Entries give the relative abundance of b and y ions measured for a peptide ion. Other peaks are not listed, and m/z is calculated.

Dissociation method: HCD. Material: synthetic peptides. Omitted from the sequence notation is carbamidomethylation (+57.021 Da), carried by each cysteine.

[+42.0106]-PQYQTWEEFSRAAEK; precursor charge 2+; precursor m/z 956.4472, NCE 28
> 147.113 13 [y1+]
> 268.129 100 [b2+]
> 276.155 12 [y2+]
> 347.193 10 [y3+]
> 418.230 10 [y4+]
> 431.193 39 [b3+]
> 559.251 11 [b4+]
> 574.331 7 [y5+]
> 660.299 26 [b5+]
> 661.363 11 [y6+]
> 677.325 7 [y11++]
> 741.355 8 [y12++]
> 808.431 16 [y7+]
> 822.886 34 [y13++]
> 937.474 23 [y8+]
> 1066.516 32 [y9+]
> 1252.596 32 [y10+]
> 1353.643 42 [y11+]
> 1481.702 18 [y12+]
> 1565.702 3 [b12+]
> 1636.739 3 [b13+]
> 1644.765 9 [y13+]
> 1765.782 6 [b14+]

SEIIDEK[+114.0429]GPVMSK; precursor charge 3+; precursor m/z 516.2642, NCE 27
> 147.113 19 [y1+]
> 217.082 100 [b2+]
> 234.145 30 [y2+]
> 281.157 6 [y5++]
> 309.668 4 [y6++]
> 330.166 34 [b3+]
> 365.185 33 [y3+]
> 430.737 14 [y7++]
> 443.250 3 [b4+]
> 464.254 6 [y4+]
> 495.258 16 [y8++]
> 552.771 41 [y9++]
> 561.307 26 [y5+]
> 609.313 62 [y10++]
> 618.328 82 [y6+]
> 657.324 9 [b11++]
> 665.855 64 [y11++]
> 687.320 27 [b6+]
> 730.377 11 [y12++]
> 860.466 28 [y7+]
> 989.508 8 [y8+]
> 1104.535 47 [y9+]

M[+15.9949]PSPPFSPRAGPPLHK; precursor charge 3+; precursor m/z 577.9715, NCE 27
> 147.113 4 [y1+]
> 245.095 29 [b2+]
> 284.172 4 [y2+]
> 332.127 11 [b3+]
> 486.791 7 [y9++]
> 530.307 13 [y10++]
> 571.277 3 [b11++]
> 603.841 8 [y11++]
> 652.367 37 [y12++]
> 700.893 100 [y13++]
> 724.871 7 [b14++]
> 744.410 40 [y14++]
> 792.936 22 [y15++]